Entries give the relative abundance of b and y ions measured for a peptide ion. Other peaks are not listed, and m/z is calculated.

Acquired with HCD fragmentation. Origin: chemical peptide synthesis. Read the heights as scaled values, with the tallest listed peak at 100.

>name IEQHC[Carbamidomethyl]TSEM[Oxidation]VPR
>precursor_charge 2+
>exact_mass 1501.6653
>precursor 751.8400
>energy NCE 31
m/z | intensity (%) | Annotation
243.134 | 27 | b2
272.172 | 59 | y2
371.193 | 19 | b3
371.240 | 18 | y3
498.218 | 11 | y8++
508.251 | 22 | b4
518.276 | 24 | y4
566.747 | 95 | y9++
630.777 | 27 | y10++
695.298 | 20 | y11++
734.350 | 37 | y6
769.330 | 16 | b6
835.398 | 55 | y7
985.404 | 13 | b8
995.428 | 100 | y8
1132.487 | 54 | y9
1231.508 | 19 | b10
1260.546 | 20 | y10

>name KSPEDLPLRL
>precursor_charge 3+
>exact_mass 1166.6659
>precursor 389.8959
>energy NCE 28
m/z | intensity (%) | Annotation
132.102 | 4 | y1
216.134 | 1 | b2
249.674 | 44 | y4++
279.132 | 2 | b5++
288.203 | 4 | y2
306.216 | 1 | y5++
401.287 | 18 | y3
442.230 | 4 | b4
498.340 | 100 | y4
557.257 | 64 | b5
670.341 | 4 | b6
726.451 | 1 | y6

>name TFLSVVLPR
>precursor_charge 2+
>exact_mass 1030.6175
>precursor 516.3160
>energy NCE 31
m/z | intensity (%) | Annotation
175.119 | 3 | y1
249.123 | 63 | b2
272.172 | 11 | y2
362.207 | 6 | b3
385.256 | 12 | y3
449.239 | 3 | b4
484.324 | 43 | y4
583.393 | 27 | y5
670.425 | 100 | y6
783.509 | 95 | y7
930.577 | 2 | y8